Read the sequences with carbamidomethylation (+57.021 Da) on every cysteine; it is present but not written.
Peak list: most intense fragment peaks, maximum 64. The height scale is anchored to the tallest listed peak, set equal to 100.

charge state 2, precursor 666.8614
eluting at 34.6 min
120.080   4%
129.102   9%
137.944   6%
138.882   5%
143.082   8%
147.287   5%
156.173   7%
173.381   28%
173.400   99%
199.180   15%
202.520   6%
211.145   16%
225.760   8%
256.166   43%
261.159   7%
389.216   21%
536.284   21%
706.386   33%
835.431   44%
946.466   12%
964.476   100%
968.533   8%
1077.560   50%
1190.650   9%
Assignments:
ion	m/z
y9	964.476
y10	1077.560
y8	835.431
b3	256.166
y7	706.386
y4	389.216
y5	536.284
y9-H2O	946.466
y1-H2O	129.102
y11	1190.650
b2	143.082
y2	261.159
Imm-F	120.080
Sequence: AALIEEGLFGANK (high)
Elemental formula: C60H97N15O19 | Precursor mass error: -0.2 ppm | Backbone bonds with an ion: 8 of 12 | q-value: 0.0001 | Protein: Exodeoxyribonuclease 7 large subunit (xseA, A0A0D8FT59) | Taxon: Ferrimicrobium acidiphilum | Stretches of unproven order: G7-L8, G10-A11, N12-K13

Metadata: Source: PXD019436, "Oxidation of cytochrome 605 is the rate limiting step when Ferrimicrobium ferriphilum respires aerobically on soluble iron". In terms of species, the sample is from Ferrimicrobium acidiphilum DSM 19497. Experimental condition: run type: fraction series; strain: DSM 19497; material: cells; fraction: basic reverse phase fraction 10. The digest was prepared with trypsin. Spectra from Orbitrap Fusion, fragmentation method HCD.